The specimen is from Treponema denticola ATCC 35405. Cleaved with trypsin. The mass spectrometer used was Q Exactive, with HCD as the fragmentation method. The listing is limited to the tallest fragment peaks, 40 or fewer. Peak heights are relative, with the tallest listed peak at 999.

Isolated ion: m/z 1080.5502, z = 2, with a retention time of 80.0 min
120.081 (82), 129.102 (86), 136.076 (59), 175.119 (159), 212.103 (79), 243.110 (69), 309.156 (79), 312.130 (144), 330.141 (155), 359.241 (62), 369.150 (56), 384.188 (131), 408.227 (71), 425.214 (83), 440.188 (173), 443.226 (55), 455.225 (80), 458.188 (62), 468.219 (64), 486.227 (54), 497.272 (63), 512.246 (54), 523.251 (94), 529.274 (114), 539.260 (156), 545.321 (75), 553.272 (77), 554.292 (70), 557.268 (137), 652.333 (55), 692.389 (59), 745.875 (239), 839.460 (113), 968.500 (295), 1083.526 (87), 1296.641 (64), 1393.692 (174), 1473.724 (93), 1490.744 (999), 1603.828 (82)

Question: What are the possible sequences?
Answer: AGVSGGGALPPNVDEFFWAIR - 0.99

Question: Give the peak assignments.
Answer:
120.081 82 imm(F)
129.102 86 ?
136.076 59 ?
175.119 159 y1
212.103 79 int(PN)
243.110 69 int(GGGA)
309.156 79 int(PPN)
312.130 144 ?
330.141 155 ?
359.241 62 y3
369.150 56 ?
384.188 131 ?
408.227 71 int(PPNV)
425.214 83 ?
440.188 173 ?
443.226 55 ?
455.225 80 ?
458.188 62 int(NVDE)
468.219 64 b7-H2O
486.227 54 b7
497.272 63 ?
512.246 54 ?
523.251 94 int(PPNVD)
529.274 114 a8
539.260 156 b8-H2O
545.321 75 y4
553.272 77 ?
554.292 70 ?
557.268 137 b8
652.333 55 ?
692.389 59 y5
745.875 239 y12++
839.460 113 y6
968.500 295 y7
1083.526 87 y8
1296.641 64 y10
1393.692 174 y11
1473.724 93 y12-NH3
1490.744 999 y12
1603.828 82 y13

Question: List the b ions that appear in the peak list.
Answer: b7 and b8.

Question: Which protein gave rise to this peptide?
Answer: AMP-binding enzyme family protein (TDE_1742, Q73LX0), residues 379 to 399.

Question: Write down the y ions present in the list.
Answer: y1, y3, y4, y5, y6, y7, y8, y10, y11, y12 and y13.